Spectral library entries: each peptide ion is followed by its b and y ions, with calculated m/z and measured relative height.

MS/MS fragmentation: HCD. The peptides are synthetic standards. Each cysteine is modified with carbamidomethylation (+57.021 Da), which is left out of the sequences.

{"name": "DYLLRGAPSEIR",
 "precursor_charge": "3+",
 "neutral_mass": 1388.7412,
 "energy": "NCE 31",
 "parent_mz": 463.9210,
 "peaks": [[789.425, 6, "b7"], [729.389, 9, "y7"], [718.388, 4, "b6"], [637.864, 4, "y11++"], [601.330, 27, "y5"], [556.333, 100, "y10++"], [505.266, 4, "b4"], [504.278, 13, "y4"], [499.791, 39, "y9++"], [443.249, 6, "y8++"], [417.246, 3, "y3"], [392.182, 1, "b3"], [301.169, 10, "y5++"], [288.203, 27, "y2"], [279.098, 12, "b2"], [175.119, 13, "y1"]]}

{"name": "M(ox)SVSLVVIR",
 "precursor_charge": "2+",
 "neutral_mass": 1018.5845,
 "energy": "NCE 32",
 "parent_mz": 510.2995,
 "peaks": [[872.556, 22, "y8"], [785.524, 38, "y7"], [686.456, 100, "y6"], [599.424, 20, "y5"], [486.340, 30, "y4"], [421.175, 2, "b4"], [387.271, 17, "y3"], [334.143, 20, "b3"], [288.203, 6, "y2"], [235.075, 28, "b2"], [175.119, 12, "y1"]]}

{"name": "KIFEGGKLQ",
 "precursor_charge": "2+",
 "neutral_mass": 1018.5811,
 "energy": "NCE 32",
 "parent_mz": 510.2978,
 "peaks": [[891.493, 32, "y8"], [873.519, 11, "b8"], [778.409, 100, "y7"], [760.435, 20, "b7"], [632.340, 55, "b6"], [631.341, 25, "y6"], [502.298, 43, "y5"], [445.277, 7, "y4"], [437.263, 5, "b8++"], [389.255, 7, "b3"], [388.255, 9, "y3"], [260.160, 16, "y2"], [242.186, 18, "b2"], [147.076, 32, "y1"]]}

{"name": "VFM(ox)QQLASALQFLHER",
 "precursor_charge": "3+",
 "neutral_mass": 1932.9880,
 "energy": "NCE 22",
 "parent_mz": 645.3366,
 "peaks": [[1171.622, 1, "y10"], [1013.553, 1, "y8"], [992.487, 2, "b9"], [942.516, 2, "y7"], [917.967, 9, "y15++"], [844.433, 100, "y14++"], [834.418, 2, "b7"], [829.432, 5, "y6"], [770.915, 55, "y13++"], [763.381, 5, "b6"], [706.886, 23, "y12++"], [701.373, 6, "y5"], [650.297, 7, "b5"], [642.857, 25, "y11++"], [586.315, 15, "y10++"], [554.305, 4, "y4"], [550.796, 7, "y9++"], [522.238, 4, "b4"], [507.280, 2, "y8++"], [471.761, 3, "y7++"], [441.220, 7, "y3"], [415.219, 2, "y6++"], [394.180, 20, "b3"], [304.162, 2, "y2"], [247.144, 33, "b2"], [175.119, 3, "y1"]]}

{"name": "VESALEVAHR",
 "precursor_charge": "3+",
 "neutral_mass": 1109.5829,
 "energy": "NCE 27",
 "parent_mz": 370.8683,
 "peaks": [[882.479, 2, "y8"], [795.447, 10, "y7"], [724.410, 38, "y6"], [629.314, 2, "b6"], [611.326, 94, "y5"], [506.265, 11, "y9++"], [500.271, 4, "b5"], [482.283, 100, "y4"], [441.743, 35, "y8++"], [398.227, 18, "y7++"], [387.187, 5, "b4"], [383.215, 90, "y3"], [362.709, 44, "y6++"], [316.150, 3, "b3"], [312.178, 29, "y2"], [306.167, 7, "y5++"], [241.645, 8, "y4++"], [229.118, 39, "b2"], [192.111, 5, "y3++"], [175.119, 31, "y1"], [156.593, 4, "y2++"]]}

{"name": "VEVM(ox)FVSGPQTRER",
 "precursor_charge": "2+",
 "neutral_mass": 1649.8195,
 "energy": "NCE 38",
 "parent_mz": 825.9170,
 "peaks": [[1176.612, 8, "y10"], [1029.544, 8, "y9"], [930.475, 20, "y8"], [843.443, 10, "y7"], [808.391, 2, "b7"], [786.422, 9, "y6"], [711.862, 2, "y12++"], [588.810, 15, "y10++"], [561.310, 2, "y4"], [515.275, 5, "y9++"], [475.222, 6, "b4"], [465.741, 8, "y8++"], [422.225, 16, "y7++"], [328.187, 29, "b3"], [304.162, 7, "y2"], [229.118, 100, "b2"], [175.119, 41, "y1"]]}

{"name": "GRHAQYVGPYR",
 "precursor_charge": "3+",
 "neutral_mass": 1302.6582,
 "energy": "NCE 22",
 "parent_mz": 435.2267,
 "peaks": [[754.388, 8, "y6"], [713.348, 7, "b6"], [591.325, 11, "y5"], [550.284, 7, "b5"], [492.257, 37, "y4"], [435.235, 100, "y3"], [422.226, 3, "b4"], [406.712, 13, "b7++"], [357.178, 21, "b6++"], [351.189, 2, "b3"], [296.166, 2, "y5++"], [275.646, 13, "b5++"], [246.632, 2, "y4++"], [218.121, 2, "y3++"]]}

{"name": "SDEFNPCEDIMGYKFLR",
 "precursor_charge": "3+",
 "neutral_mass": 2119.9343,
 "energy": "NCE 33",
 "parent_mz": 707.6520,
 "peaks": [[1431.676, 8, "y11"], [1271.645, 16, "y10"], [1142.603, 15, "y9"], [1027.576, 13, "y8"], [914.492, 37, "y7"], [895.424, 2, "y14++"], [821.889, 11, "y13++"], [783.451, 38, "y6"], [764.868, 100, "y12++"], [726.430, 5, "y5"], [716.342, 28, "y11++"], [636.326, 6, "y10++"], [571.805, 2, "y9++"], [563.366, 12, "y4"], [514.292, 3, "y8++"], [479.177, 7, "b4"], [435.271, 9, "y3"], [332.109, 40, "b3"], [288.203, 5, "y2"], [203.066, 43, "b2"], [175.119, 15, "y1"]]}